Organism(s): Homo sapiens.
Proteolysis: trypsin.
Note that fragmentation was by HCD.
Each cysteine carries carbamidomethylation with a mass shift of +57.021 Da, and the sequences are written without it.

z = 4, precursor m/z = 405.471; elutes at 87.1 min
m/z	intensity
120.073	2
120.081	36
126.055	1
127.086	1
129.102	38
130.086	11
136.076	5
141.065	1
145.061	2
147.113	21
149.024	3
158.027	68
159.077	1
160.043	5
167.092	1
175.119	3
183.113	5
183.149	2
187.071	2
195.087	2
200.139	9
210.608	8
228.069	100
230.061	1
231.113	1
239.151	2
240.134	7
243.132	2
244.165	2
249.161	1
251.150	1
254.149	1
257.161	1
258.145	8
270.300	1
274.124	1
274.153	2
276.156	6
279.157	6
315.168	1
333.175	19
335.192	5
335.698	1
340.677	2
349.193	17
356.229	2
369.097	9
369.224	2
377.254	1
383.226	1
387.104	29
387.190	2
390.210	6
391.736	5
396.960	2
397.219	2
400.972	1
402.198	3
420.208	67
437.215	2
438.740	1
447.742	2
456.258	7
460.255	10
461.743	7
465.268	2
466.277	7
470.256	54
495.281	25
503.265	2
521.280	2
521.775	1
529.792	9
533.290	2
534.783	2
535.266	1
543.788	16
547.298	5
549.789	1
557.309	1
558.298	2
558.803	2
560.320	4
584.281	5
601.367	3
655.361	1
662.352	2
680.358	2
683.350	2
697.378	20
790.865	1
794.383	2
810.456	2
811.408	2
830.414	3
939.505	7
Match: KQVFGHLEFLSGEK - confident
PTMs: none; Calculated mass: 1617.8515 Da; Bond coverage: 11 of 13; Protein: Lysine-rich nucleolar protein 1 (KNOP1, Q1ED39); Protein positions: 101-114; Species: Homo sapiens; Observed mass: 1617.855 Da
Peak assignments: 147.113: y1 | 276.156: y2 | 333.175: y3 | 167.092: y3^2+ | 420.208: y4 | 210.608: y4^2+ | 533.290: y5 | 680.358: y6 | 461.743: y8^2+ | 257.161: b2 | 356.229: b3 | 560.320: b5 | 697.378: b6 | 349.193: b6^2+ | 810.456: b7 | 939.505: b8 | 470.256: b8^2+ | 543.788: b9^2+ | 129.102: y1-18 | 130.086: y1-17 | 258.145: y2-18 | 315.168: y3-18 | 402.198: y4-18 | 662.352: y6-18 | 239.151: b2-18 | 240.134: b2-17 | 120.081: b2-18^2+ | 340.677: b6-17^2+ | 397.219: b7-17^2+ | 534.783: b9-18^2+ | 145.061: int SG | 159.077: int GE-28 | 187.071: int GE | 195.087: int GH | 243.132: int LE | 251.150: int HL | 387.190: int LSGE | 437.215: int GHLE